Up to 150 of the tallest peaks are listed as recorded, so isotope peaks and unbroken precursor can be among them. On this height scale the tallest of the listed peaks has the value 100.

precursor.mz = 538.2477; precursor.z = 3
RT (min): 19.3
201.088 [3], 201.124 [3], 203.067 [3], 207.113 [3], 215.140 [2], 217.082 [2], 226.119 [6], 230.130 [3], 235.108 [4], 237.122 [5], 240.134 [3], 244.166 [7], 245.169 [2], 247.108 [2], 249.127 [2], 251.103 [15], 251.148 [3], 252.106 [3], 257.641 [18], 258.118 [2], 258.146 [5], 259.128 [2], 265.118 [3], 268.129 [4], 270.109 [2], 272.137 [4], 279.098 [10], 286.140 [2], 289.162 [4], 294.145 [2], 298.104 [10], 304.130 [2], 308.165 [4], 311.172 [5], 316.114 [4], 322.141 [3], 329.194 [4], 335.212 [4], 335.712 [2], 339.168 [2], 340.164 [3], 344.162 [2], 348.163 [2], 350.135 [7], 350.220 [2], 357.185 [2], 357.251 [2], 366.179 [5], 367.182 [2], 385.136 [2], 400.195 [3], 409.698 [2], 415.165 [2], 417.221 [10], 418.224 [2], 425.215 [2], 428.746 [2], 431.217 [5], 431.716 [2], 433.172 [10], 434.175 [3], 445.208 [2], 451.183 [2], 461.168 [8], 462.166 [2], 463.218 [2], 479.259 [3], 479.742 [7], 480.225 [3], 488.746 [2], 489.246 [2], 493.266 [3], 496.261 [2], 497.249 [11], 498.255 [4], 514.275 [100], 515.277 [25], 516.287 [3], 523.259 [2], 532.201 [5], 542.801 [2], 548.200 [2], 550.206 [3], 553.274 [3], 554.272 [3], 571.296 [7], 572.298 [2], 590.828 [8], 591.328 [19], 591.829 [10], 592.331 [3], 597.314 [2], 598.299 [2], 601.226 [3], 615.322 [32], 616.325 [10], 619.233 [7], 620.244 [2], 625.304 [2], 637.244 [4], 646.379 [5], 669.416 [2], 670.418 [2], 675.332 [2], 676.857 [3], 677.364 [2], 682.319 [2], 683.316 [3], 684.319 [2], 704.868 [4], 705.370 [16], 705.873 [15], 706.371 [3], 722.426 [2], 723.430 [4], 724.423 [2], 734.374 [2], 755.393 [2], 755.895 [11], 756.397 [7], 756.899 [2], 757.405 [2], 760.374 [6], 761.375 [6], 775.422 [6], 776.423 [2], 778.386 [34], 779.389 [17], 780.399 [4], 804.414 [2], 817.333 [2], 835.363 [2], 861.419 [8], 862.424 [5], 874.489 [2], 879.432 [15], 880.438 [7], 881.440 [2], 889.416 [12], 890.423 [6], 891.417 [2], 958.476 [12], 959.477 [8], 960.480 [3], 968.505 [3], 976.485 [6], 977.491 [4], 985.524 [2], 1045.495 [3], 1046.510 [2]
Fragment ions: 201.088 b2; 207.113 int YA-CO; 226.119 int PQ; 235.108 int YA; 237.122 int TY-CO; 247.108 int TY-H2O; 249.127 y4-NH3++; 251.103 int DY-CO; 252.106 int DY-CO 13C; 257.641 y4++; 265.118 int TY; 268.129 int SPT-H2O; 272.137 y2-NH3; 279.098 int DY; 286.140 int SPT; 289.162 y2; 298.104 b3-H2O; 304.130 int YAS-H2O; 308.165 y5++; 316.114 b3; 322.141 int YAS; 340.164 int PQN; 350.135 int ADY; 400.195 y3-NH3; 417.221 y3; 418.224 y3 13C; 431.217 y7-H2O++; 431.716 y7-H2O++ 13C; 461.168 b4-H2O; 463.218 int PTYT; 479.742 y8-H2O++; 488.746 y8++; 489.246 y8++ 13C; 496.261 y4-H2O; 497.249 y4-NH3; 498.255 y4-NH3 13C; 514.275 y4; 515.277 y4 13C; 523.259 y9-H2O++; 532.201 b5-H2O; 597.314 y5-H2O; 598.299 y5-NH3; 615.322 y5; 616.325 y5 13C; 619.233 b6-H2O; 637.244 b6; 760.374 y6-H2O; 761.375 y6-H2O 13C; 778.386 y6; 779.389 y6 13C; 780.399 y6 13C2; 817.333 b8-H2O; 861.419 y7-H2O; 862.424 y7-H2O 13C; 879.432 y7; 880.438 y7 13C; 881.440 y7 13C2; 958.476 y8-H2O; 959.477 y8-H2O 13C; 960.480 y8-H2O 13C2; 976.485 y8; 977.491 y8 13C
Likeliest peptide: EADYASPTYTPQNR [0.99]
Modifications: none
Chemical formula: C69H101N19O26
Theoretical neutral mass: 1611.7165 Da
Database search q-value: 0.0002
Measured neutral mass: 1611.721 Da
Order not fixed by the main ion series: E1-A2, Y4-S6, N13-R14

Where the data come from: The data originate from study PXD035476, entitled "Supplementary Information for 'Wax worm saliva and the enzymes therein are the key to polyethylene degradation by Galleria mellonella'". Species of origin: Galleria mellonella. Sample details: material: saliva; time: larva; medium: beeswax. The proteins were cleaved with trypsin. Spectra from Q Exactive HF.